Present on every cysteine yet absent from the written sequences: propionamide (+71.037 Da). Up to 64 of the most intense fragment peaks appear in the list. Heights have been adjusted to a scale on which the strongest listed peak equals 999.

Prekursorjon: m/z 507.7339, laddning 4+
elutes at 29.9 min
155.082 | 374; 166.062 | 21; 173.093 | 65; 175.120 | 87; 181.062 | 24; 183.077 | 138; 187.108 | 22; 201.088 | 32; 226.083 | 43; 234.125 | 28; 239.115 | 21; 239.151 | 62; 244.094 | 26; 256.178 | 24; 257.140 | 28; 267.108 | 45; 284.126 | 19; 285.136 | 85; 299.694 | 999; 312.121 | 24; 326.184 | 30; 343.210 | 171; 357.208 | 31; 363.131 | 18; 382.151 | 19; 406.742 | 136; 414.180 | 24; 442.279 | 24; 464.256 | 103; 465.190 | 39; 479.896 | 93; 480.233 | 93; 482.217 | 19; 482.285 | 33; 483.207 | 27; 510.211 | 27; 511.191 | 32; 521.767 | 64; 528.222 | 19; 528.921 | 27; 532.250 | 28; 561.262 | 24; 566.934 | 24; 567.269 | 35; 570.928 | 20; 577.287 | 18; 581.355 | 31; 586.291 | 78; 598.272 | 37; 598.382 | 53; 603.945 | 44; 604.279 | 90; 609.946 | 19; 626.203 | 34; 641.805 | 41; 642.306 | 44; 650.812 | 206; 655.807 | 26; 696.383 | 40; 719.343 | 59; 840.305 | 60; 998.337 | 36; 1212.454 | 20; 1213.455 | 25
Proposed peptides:
  EAENFHEEDDVDVRPAR | 0.99
Modified residues: none
Chemical formula: C84H126N26O33
Mass error: +4.2 ppm
Share of listed intensity explained: 72%
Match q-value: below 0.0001
Protein: Nexilin (NEXN, Q0ZGT2)
Residues: 485-501
Protein's organism: Homo sapiens
Order taken from the database: E1-A2, V13-R14, P15-A16
Peaks accounted for:
y1 175.120
y3 343.210
y5 598.382
y5(2+) 299.694
y6(2+) 357.208
y7(2+) 406.742
y8(2+) 464.256
y9(2+) 521.767
y10(2+) 586.291
y11(2+) 650.812
y12(2+) 719.343
y12(3+) 479.896
y13(3+) 528.921
y14(3+) 566.934
y15(3+) 609.946
b2 201.088
y3-NH3 326.184
y4-NH3 482.285
y5-NH3 581.355
y6-NH3 696.383
y10-H2O(2+) 577.287
y11-H2O(2+) 641.805
y11-NH3(2+) 642.306
b2-H2O 183.077
b3-H2O 312.121
a2 173.093
internal EN-H2O 226.083
internal HE-CO 239.115
internal EN 244.094
internal VR 256.178
internal FH-CO 257.140
internal HE 267.108
internal FH 285.136
internal FHE 414.180
internal ENFH 528.222
y12(3+) 13C 480.233
y14(3+) 13C 567.269

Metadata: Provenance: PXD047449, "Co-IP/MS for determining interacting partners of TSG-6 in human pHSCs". Origin (species): Homo sapiens. The sample: material: primary hepatic stellate cells; treatment: recombinant His-tagged TSG-6; time: 2 h; extract: anti-His tag co-immunoprecipitation. Protein cleavage by trypsin. Setup: Orbitrap Fusion, HCD.